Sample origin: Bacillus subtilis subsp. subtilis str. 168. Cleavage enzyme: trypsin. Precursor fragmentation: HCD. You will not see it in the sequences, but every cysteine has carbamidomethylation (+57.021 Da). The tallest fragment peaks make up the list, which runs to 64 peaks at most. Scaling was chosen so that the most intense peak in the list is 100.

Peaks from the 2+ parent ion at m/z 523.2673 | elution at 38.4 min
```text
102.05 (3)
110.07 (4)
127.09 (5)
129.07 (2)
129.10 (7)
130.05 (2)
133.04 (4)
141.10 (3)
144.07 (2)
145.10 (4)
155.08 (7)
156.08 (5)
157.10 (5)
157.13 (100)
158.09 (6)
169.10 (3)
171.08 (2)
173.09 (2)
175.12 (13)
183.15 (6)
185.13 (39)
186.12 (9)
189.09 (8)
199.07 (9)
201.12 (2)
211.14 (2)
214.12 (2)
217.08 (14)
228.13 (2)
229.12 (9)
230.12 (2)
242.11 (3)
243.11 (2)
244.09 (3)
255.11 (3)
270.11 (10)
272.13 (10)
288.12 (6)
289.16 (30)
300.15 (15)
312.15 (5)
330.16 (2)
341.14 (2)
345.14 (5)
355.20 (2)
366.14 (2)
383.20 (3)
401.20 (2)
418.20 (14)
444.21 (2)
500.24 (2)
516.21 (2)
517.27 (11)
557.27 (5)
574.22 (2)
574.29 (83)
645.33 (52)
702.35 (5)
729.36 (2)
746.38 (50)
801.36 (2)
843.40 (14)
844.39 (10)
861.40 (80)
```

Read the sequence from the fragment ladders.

Charge 2+ and m/z 523.2673 put the neutral mass of the precursor at 1044.520 Da.

From the C-terminus, the y series, with water plus one proton (19.018) as its origin:
y1 175.12: +156.10 = R
y2 289.16: +114.04 = N
y3 418.20: +129.04 = E
y4 517.27: +99.07 = V
y5 574.29: +57.02 = G
y6 645.33: +71.04 = A
y7 746.38: +101.05 = T
y8 861.40: +115.02 = D
Last y -> MH+ (whole peptide): 184.13 = possibly A + L/I (order not shown)

b ladder as read from the N-terminus, with a proton (1.007) as the base:
b2 185.13: +184.12 = possibly A + L/I (order not shown)
b3 300.15: +115.02 = D
b4 401.20: +101.05 = T

Combined: (184.12 Da)DTAGVENR. These steps give only the mass of each gap.

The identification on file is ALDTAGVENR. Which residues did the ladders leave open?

Gap 184.12 -> AL (184.121)
Total: 1044.520 Da calculated, 1044.520 Da from the precursor.

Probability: 99%
Fragment matches: y1 +R at 175.12, y2 +N at 289.16, y3 +E at 418.20, y4 +V at 517.27, y5 +G at 574.29, y6 +A at 645.33, y7 +T at 746.38, y8 +D at 861.40, b2 +AL at 185.13, b3 +D at 300.15, b4 +T at 401.20, y1-17 at 158.09, y2-17 at 272.13, y4-17 at 500.24, y5-17 at 557.27, y8-18 at 843.40, b4-18 at 383.20, a2 at 157.13, int(AG) at 129.07, int(GV-28) at 129.10, int(TA-28) at 145.10, int(TA-18) at 155.08, int(GV) at 157.10, int(TA) at 173.09, int(DT-28) at 189.09, int(DT-18) at 199.07, int(LD-28) at 201.12, int(DT) at 217.08, int(AGV) at 228.13, int(LD) at 229.12, int(EN) at 244.09, int(DTA-18) at 270.11, int(DTA) at 288.12, int(LDT-18) at 312.15, int(LDT) at 330.16, int(DTAG) at 345.14, Imm-E at 102.05